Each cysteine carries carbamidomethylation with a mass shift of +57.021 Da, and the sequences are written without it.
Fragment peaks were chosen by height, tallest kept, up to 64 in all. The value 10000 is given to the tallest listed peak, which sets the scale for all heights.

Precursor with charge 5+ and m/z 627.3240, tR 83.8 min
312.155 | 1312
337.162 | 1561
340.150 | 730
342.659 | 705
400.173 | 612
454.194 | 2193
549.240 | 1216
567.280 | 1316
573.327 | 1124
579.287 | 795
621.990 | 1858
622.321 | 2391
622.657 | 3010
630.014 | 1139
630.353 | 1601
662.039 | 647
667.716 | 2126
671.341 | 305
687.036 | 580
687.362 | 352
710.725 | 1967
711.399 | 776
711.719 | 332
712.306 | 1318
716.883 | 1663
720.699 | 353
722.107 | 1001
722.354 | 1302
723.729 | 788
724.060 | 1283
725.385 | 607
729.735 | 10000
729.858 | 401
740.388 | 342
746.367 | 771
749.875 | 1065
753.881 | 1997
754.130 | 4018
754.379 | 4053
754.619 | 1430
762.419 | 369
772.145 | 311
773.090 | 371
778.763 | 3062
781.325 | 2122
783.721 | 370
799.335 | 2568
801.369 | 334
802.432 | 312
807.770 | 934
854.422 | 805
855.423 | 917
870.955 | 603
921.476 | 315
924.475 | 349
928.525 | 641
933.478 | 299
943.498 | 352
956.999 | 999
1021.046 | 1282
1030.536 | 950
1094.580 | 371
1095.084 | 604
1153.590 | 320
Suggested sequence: AQHPDYSFGELSRLVGTEWRNLETAKK
Posterior probability: 90%
Could also be: n/a
Elemental formula: C139H214N40O43
Calculated monoisotopic mass: 3131.5788 Da
Mass error: +1.5 ppm
Backbone bonds with an ion: 10 of 26
Protein match: Protein polybromo-1 (PBRM1, Q86U86)
Location: 1399-1425
Organism: Homo sapiens
Stretches of unproven order: A1-H3, P4-D5, S12-V15, G16-E18, W19-K27
Ion assignments:
573.327	y_9++
716.883	y_12++ +GTE
630.014	y_16+++
667.716	y_17+++ +L
710.725	y_18+++ +E
729.735	y_19+++ +G
778.763	y_20+++ +F
807.770	y_21+++ +S
337.162	b_3 +AQH
549.240	b_5 +PD
712.306	b_6 +Y
799.335	b_7 +S
400.173	b_7++
781.325	b_7-H2O
630.353	y_16+++ 13C

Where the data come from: organism=Homo sapiens. The protease used was trypsin. Fragmented by HCD.